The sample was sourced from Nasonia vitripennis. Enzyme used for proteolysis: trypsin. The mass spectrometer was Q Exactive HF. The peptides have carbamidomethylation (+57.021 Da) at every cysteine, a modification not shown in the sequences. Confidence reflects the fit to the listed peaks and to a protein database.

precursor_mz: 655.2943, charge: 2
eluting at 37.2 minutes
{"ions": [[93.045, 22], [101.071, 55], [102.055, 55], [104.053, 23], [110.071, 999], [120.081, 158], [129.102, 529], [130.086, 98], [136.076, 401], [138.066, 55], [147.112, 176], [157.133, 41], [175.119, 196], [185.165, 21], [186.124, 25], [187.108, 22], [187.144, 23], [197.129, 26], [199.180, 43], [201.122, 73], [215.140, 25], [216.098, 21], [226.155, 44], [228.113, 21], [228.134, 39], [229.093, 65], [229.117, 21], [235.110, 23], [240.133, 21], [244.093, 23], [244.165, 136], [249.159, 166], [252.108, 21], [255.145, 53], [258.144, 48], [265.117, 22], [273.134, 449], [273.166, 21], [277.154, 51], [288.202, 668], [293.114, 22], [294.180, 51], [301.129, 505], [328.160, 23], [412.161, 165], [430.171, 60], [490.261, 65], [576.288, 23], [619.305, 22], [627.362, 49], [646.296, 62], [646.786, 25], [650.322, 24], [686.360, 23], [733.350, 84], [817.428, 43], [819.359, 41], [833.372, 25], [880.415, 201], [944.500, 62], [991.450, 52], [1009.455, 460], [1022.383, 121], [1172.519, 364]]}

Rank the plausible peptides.
- HYEFNESDLR (confidence 99%)

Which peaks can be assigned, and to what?
y1 = 175.119 | y2 = 288.202 | y4 = 490.261 | y5 = 619.305 | y6 = 733.350 | y7 = 880.415 | y8 = 1009.455 | y9 = 1172.519 | b2 = 301.129 | b3 = 430.171 | b8 = 1022.383 | y8-H2O = 991.450 | b3-H2O = 412.161 | a2 = 273.134 | precursor-NH3++ = 646.786 | internal DL-CO = 201.122 | internal NE-CO = 216.098 | internal DL = 229.117 | internal NE = 244.093 | internal YE-CO = 265.117 | internal YE = 293.114 | immonium E = 102.055 | immonium H = 110.071 | immonium F = 120.081 | immonium Y = 136.076

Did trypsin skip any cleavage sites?
No missed cleavages.

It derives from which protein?
Dynein heavy chain, cytoplasmic (A0A7M7QMQ3), residues 4200 to 4209; it is shared, with other genes numbering 5.